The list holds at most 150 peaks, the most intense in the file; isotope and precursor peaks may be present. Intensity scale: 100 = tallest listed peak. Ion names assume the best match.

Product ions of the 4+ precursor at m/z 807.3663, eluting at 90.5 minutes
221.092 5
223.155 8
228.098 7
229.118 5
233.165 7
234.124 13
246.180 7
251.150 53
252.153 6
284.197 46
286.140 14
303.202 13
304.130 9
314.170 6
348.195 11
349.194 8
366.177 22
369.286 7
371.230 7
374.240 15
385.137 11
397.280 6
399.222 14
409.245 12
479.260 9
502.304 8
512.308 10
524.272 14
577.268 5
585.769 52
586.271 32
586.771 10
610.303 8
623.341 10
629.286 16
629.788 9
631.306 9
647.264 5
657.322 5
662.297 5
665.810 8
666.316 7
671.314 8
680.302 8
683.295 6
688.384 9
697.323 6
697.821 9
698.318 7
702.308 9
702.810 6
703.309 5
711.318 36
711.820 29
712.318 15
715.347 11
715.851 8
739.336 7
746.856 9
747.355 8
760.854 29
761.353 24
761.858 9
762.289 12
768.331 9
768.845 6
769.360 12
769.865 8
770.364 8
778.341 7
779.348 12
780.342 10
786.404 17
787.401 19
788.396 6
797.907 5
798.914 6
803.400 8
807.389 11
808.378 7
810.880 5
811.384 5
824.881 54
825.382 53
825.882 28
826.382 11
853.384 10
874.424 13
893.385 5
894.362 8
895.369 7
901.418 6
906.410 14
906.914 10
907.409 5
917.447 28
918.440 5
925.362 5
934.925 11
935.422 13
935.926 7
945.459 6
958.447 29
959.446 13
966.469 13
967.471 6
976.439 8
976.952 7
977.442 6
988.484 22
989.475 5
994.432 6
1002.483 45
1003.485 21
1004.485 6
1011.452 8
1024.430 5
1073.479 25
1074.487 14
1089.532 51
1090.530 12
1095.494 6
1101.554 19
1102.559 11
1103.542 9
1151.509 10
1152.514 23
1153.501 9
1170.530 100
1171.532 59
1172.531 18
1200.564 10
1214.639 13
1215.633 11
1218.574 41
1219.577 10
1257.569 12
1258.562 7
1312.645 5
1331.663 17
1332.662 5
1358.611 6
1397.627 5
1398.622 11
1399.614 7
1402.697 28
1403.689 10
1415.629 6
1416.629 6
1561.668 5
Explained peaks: 221.092 -> internal YG, 223.155 -> a2, 229.118 -> internal DI, 246.180 -> y2, 251.150 -> b2, 252.153 -> b2 13C, 286.140 -> internal TSP, 366.177 -> b3, 385.137 -> internal PDGD, 409.245 -> y3, 479.260 -> b4, 524.272 -> y4, 585.769 -> y10 2+, 586.271 -> y10 2+ 13C, 586.771 -> y10 2+ 13C2, 610.303 -> b5, 623.341 -> y5, 629.286 -> y11 2+, 629.788 -> y11 2+ 13C, 631.306 -> b11 2+, 647.264 -> internal PDGDYV, 702.308 -> b12-H2O 2+, 702.810 -> b12-H2O 2+ 13C, 703.309 -> b12-H2O 2+ 13C2, 711.318 -> b12 2+, 711.820 -> b12 2+ 13C, 712.318 -> b12 2+ 13C2, 739.336 -> b6, 760.854 -> b13 2+, 761.353 -> b13 2+ 13C, 761.858 -> b13 2+ 13C2, 786.404 -> y6, 824.881 -> b14 2+, 825.382 -> b14 2+ 13C, 825.882 -> b14 2+ 13C2, 826.382 -> b14 2+ 13C3, 853.384 -> b7, 901.418 -> y7, 906.410 -> b15 2+, 906.914 -> b15 2+ 13C, 907.409 -> b15 2+ 13C2, 934.925 -> b16 2+, 935.422 -> b16 2+ 13C, 935.926 -> b16 2+ 13C2, 958.447 -> y8, 959.446 -> y8 13C, 966.469 -> b8, 967.471 -> b8 13C, 976.439 -> b17-H2O 2+, 994.432 -> b26 3+, 1073.479 -> y9, 1074.487 -> y9 13C, 1103.542 -> b9, 1152.514 -> y10-H2O, 1153.501 -> y10-NH3, 1170.530 -> y10, 1171.532 -> y10 13C, 1172.531 -> y10 13C2, 1257.569 -> y11, 1258.562 -> y11 13C, 1358.611 -> y12, 1397.627 -> y13-H2O, 1398.622 -> y13-NH3, 1399.614 -> y13-NH3 13C, 1415.629 -> y13, 1416.629 -> y13 13C, 1561.668 -> y14-NH3
Top hit: LHDIMENIHGTC(+57.02)VQYGTSPDGDYVDYVK 0.99
PTMs: carbamidomethylation on C12; Calculated monoisotopic mass: 3225.4383 Da; Precursor mass error: -0.7 ppm; Matched intensity: 55%; Bonds covered: 24 of 27; Protein: Glutamate dehydrogenase (NEMVEDRAFT_v1g227888, A7RFX2); Species: Nematostella vectensis; Residues whose order the peaks leave open: L1-H2, G10-T11, V27-K28

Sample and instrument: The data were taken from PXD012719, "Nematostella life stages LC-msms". The sample material stems from Nematostella vectensis. enzyme=trypsin. Tandem mass spectra were obtained on Q Exactive by means of HCD fragmentation.